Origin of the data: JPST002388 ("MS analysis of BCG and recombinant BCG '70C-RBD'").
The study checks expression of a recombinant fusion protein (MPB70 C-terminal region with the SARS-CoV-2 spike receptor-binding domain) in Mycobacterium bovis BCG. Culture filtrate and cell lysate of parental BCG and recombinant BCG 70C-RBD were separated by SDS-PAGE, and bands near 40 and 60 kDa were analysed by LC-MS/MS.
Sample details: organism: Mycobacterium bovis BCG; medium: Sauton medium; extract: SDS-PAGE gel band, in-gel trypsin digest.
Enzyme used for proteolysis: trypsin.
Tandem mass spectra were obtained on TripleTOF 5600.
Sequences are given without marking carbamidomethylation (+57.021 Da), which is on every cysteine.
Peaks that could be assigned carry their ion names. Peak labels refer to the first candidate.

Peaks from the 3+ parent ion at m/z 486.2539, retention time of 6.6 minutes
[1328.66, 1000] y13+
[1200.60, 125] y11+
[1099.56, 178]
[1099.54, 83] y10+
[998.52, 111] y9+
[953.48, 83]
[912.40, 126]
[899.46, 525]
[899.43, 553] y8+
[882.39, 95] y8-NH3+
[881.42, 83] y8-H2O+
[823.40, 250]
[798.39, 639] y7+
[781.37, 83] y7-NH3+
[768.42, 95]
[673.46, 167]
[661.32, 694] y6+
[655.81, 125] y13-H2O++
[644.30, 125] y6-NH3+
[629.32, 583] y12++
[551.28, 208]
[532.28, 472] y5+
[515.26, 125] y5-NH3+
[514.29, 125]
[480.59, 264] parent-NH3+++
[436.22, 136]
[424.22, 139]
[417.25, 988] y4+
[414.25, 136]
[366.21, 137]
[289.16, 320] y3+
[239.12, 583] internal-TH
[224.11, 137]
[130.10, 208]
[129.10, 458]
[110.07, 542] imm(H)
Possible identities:
1) KAGTTVTHEDKGGR (99%)
Modified residues: none
Formula: C59H101N21O22
Theoretical neutral mass: 1455.7430 Da
Neutral mass: 1455.740 Da